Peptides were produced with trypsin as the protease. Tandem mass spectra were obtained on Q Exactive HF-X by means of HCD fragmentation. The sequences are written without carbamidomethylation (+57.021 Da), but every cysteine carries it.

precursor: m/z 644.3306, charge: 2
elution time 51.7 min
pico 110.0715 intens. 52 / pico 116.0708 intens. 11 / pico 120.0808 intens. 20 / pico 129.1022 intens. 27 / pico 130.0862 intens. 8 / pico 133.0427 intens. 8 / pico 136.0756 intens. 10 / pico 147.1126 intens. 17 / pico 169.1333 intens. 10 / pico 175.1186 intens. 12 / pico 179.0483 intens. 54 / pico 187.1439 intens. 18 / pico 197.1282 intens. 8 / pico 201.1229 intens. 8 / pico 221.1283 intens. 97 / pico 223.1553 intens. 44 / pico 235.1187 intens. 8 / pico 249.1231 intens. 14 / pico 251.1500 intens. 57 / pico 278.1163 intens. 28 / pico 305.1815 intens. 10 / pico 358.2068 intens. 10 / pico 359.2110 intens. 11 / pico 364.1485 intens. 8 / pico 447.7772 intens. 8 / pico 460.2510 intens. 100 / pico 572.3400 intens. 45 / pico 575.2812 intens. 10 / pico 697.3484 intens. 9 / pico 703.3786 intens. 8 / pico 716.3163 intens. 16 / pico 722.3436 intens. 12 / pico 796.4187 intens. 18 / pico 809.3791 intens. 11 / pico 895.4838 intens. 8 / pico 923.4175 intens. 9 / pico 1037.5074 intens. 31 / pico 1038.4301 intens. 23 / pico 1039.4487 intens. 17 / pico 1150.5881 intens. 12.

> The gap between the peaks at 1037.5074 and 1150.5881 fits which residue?
A gap of 113.0807 fits leucine or isoleucine (L/I), residue mass 113.0841.

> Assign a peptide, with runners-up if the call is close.
HLGNYMPGLSAK (confidence 0.99)

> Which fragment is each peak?
110.07: H immonium, 129.10: y1-18, 130.09: y1-17, 136.08: Y immonium, 147.11: y1, 201.12: y2-17, 223.16: a2, 251.15: b2, 305.18: y3, 572.34: y6, 703.38: y7, 716.32: b6, 1037.51: y10, 1150.59: y11
Probable second peptide in the scan: TFDNSFDPSTR, charge 2, m/z 643.79; its peaks: 175.12: y1, 249.12: b2, 364.15: b3, 460.25: y4, 575.28: y5, 722.34: y6, 809.38: y7, 923.42: y8